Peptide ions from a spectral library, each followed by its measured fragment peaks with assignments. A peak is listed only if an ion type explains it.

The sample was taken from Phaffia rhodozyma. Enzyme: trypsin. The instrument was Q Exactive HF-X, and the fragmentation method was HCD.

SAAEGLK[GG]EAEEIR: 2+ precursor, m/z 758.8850
746.367 100 "y(6)"
1158.609 93 "y(9)"
988.506 87 "y(7)"
159.076 68 "b(2)"
230.114 63 "b(3)"
617.325 60 "y(5)"
175.119 54 "y(1)"
288.203 47 "y(2)"
201.087 36 "int. AE"
131.082 35 "a(2)"
546.287 34 "y(4)"
679.851 33 "y(11)(2+)"
417.245 27 "y(3)"
1287.653 27 "y(10)"
494.756 26 "y(7)(2+)"
398.167 22 "b(5)-H2O"
635.323 21 "y(10)-H2O(2+)"
258.109 20 "int. AEG"
1101.583 18 "y(8)"
579.807 17 "y(9)(2+)"
413.250 16 "int. GLK[GG]"
511.251 15 "b(6)-H2O"
Probability: 0.99

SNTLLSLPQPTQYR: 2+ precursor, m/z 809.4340
889.452 100 "y(7)"
1089.568 32 "y(9)"
303.129 19 "b(3)"
285.119 18 "b(3)-H2O"
1202.653 16 "y(10)"
1002.535 15 "y(8)"
398.203 14 "b(4)-H2O"
664.341 14 "y(5)"
175.119 12 "y(1)"
202.082 10 "b(2)"
215.139 8 "int. TL"
187.144 8 "int. TL-CO"
416.213 8 "b(4)"
598.318 7 "b(6)-H2O"
216.098 5 "int. NT"
872.429 4 "y(7)-NH3"
511.288 4 "b(5)-H2O"
Probability: 0.99

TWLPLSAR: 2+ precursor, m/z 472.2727
543.325 100 "y(5)"
288.134 73 "b(2)"
260.139 54 "a(2)"
656.409 52 "y(6)"
175.119 18 "y(1)"
272.165 10 "y(5)(2+)"
183.149 9 "int. LP-CO"
211.144 5 "int. LP"
246.156 5 "y(2)"
446.271 5 "y(4)"
333.188 4 "y(3)"
Probability: 0.99

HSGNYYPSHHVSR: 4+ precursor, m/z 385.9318
136.076 100 "Y immonium"
110.072 40 "H immonium"
559.226 28 "b(5)"
410.214 28 "y(7)(2+)"
175.119 25 "y(1)"
498.278 20 "y(4)"
396.163 17 "b(4)"
318.172 16 "y(5)(2+)"
225.098 13 "b(2)"
531.231 12 "a(5)"
Probability: 0.99